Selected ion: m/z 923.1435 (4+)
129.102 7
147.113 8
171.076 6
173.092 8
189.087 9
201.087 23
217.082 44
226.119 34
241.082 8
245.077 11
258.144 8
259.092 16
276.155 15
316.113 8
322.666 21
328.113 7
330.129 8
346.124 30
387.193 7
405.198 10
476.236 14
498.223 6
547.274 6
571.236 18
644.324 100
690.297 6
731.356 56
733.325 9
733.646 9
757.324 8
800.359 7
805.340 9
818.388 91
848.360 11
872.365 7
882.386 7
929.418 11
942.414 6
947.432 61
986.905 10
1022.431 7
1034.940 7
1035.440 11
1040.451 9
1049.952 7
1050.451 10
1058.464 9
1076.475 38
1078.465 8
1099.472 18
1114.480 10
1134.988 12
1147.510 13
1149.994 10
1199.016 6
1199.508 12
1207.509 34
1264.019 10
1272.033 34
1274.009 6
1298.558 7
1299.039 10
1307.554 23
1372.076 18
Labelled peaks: y1 (147.11); y2 (276.16); y3 (405.20); y4 (476.24); y5 (547.27); y6 (644.32); y6(2+) (322.67); y7 (731.36); y8 (818.39); y9 (947.43); y10 (1076.48); y11 (1147.51); y28(3+) (1040.45); b2 (217.08); b3 (346.12); b5 (571.24); b8 (882.39); b18(2+) (1049.95); b19(2+) (1114.48); b20(2+) (1149.99); b21(2+) (1207.51); b21(3+) (805.34); b22(2+) (1272.03); b22(3+) (848.36); b23(2+) (1307.55); b24(2+) (1372.08); y1-H2O (129.10); y2-H2O (258.14); y3-H2O (387.19); y9-H2O (929.42); y10-H2O (1058.46); y23-H2O(2+) (1274.01); b3-H2O (328.11); b23-NH3(2+) (1299.04); a2 (189.09); int. AE-CO (173.09); int. AE (201.09); int. PQ (226.12); int. EE-H2O (241.08); int. DE (245.08); int. EE (259.09); int. EAD (316.11); int. AEE (330.13); int. PAAEE (498.22); b18(2+) 13C (1050.45)
Rank 1: TDEPQPDVKDEEEEEKAEEADEAEESSPAAEEK [near certain, 99%]
Molecular formula: C149H229N37O72
Monoisotopic mass: 3688.5395 Da
Precursor mass error: +1.5 ppm
Explained intensity: 85%
Bonds covered: 19 of 32
Protein match: Calnexin (F2P81_008372, A0A6A4T240)
Position in protein: 525-557
Species: Scophthalmus maximus

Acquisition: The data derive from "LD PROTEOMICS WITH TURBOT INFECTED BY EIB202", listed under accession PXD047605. Origin (species): Scophthalmus maximus. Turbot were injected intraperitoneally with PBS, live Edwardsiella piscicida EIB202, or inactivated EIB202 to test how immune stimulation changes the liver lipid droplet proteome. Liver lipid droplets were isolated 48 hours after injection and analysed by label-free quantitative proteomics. The sample: material: liver lipid droplets; time: 48 hours post-injection; treatment: PBS injection (control). The sample was digested using trypsin. Fragmentation by HCD; spectra measured on Q Exactive HF.